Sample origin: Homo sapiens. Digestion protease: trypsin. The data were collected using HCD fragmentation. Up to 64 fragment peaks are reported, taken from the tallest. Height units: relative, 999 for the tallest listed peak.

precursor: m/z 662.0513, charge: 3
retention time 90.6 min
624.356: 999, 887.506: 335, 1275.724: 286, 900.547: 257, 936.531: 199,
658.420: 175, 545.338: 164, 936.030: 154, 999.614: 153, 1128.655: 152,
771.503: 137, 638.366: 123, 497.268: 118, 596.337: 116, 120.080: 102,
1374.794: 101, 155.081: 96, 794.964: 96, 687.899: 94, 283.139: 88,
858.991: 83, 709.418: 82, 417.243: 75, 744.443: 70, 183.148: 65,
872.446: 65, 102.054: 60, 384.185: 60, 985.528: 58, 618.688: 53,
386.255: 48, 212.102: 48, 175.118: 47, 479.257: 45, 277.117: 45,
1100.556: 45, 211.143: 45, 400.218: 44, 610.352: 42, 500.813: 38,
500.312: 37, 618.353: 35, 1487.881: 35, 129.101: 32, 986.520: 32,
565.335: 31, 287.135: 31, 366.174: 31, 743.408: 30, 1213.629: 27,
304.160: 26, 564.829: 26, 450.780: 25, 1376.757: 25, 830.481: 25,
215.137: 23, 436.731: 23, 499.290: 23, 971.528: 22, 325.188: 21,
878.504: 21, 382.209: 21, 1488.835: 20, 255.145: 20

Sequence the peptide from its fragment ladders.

A precursor at m/z 662.0513 with charge 3+ means a neutral mass of 1983.132 Da.

y series, C-terminal end first, starting from the mass of water plus a proton (19.018):
y1 175.118: +156.100 = R
y2 304.160: +129.042 = E
y3 417.243: +113.083 = L/I
y4 545.338: +128.095 = K
y5 658.420: +113.082 = L/I
y6 771.503: +113.083 = L/I
y7 900.547: +129.044 = E
y8 999.614: +99.067 = V
y9 1128.655: +129.041 = E
y10 1275.724: +147.069 = F
y11 1374.794: +99.070 = V
y12 1487.881: +113.087 = L/I
Last y -> MH+ (whole peptide): 496.26 = a gap of unknown composition

b series read N-terminus first; origin at a proton (1.007):
b2 211.143: +210.136 = a gap, perhaps L/I + P
b ion 325.188: +114.045 = perhaps N, or G + G
b ion 497.268: +172.080 = a gap, perhaps A + T
b ion 610.352: +113.084 = L/I
b ion 709.418: +99.066 = V
b ion 985.528: +276.110 = a gap, perhaps E + F
b ion 1213.629: +228.101 = a gap, perhaps D + L/I, or E + V, or M + P, or N + N

These singly charged ions give only part of the sequence: <gap 210.136><gap 114.045><gap 172.080>LVFEVELLKLER. L is written for L/I.

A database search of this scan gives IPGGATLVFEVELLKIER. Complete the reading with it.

Gap 210.136 -> IP (210.137)
Gap 114.045 -> GG (114.043)
Gap 172.080 -> AT (172.085)
The whole peptide comes to 1983.140 Da, against 1983.132 measured.

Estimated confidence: 99%
Fragment assignments:
- imm(E), 102.054
- imm(F), 120.080
- int PG, 155.081
- y1, 175.118
- a2, 183.148
- b2, 211.143
- int PGG, 212.102
- int TL, 215.137
- int FE, 277.117
- int PGGA, 283.139
- y2-NH3, 287.135
- y2, 304.160
- b4, 325.188
- int PGGAT, 384.185
- y6^2+, 386.255
- y3-NH3, 400.218
- y3, 417.243
- y7^2+, 450.780
- b6-H2O, 479.257
- b6, 497.268
- y8^2+, 500.312
- y8^2+ M+1, 500.813
- y4, 545.338
- y9^2+, 564.829
- y9^2+ M+1, 565.335
- b7, 610.352
- y17^3+, 624.356
- y10^2+, 638.366
- y5, 658.420
- y11^2+, 687.899
- b8, 709.418
- y12^2+, 744.443
- y6, 771.503
- y13^2+, 794.964
- y14^2+, 830.481
- y15^2+, 858.991
- y16-H2O^2+, 878.504
- y16^2+, 887.506
- y7, 900.547
- y17^2+, 936.030
- y17^2+ M+1, 936.531
- b10, 985.528
- y8, 999.614
- y9, 1128.655
- b12, 1213.629
- y10, 1275.724
- y11, 1374.794
- y12, 1487.881